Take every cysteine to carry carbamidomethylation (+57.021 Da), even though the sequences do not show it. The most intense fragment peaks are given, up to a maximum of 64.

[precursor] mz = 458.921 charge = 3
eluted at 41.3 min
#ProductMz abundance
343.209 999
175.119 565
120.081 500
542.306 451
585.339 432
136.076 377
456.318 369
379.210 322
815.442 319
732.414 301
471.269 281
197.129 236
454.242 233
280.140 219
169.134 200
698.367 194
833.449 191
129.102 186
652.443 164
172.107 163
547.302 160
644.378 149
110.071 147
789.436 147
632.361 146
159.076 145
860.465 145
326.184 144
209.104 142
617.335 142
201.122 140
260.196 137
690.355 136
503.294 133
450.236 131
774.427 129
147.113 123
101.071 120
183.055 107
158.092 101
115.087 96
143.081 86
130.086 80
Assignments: y1 +R 175.12, y3 +PA 343.21, y3²⁺ 172.11, y4 +Q 471.27, y5 +A 542.31, b2 +SL 201.12, b5 +RVE 585.34, b6 +F 732.41, b7 +T 833.45, y1-NH3 158.09, y3-NH3 326.18, y4-NH3 454.24, b7-H2O 815.44, Q immonium 101.07, F immonium 120.08
Proposed peptide: SLRVEFTAQPAR (99%)
PTMs: none | Calculated monoisotopic mass: 1373.7415 Da | Cleavages seen: 7 of 11 | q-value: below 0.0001 | Taxon: Toxoplasma gondii

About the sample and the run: The sample was obtained from Toxoplasma gondii ME49. The sample: strain: ME49; extract: in-gel tryptic digest. Digestion was done with trypsin. Acquisition was done on Orbitrap Eclipse.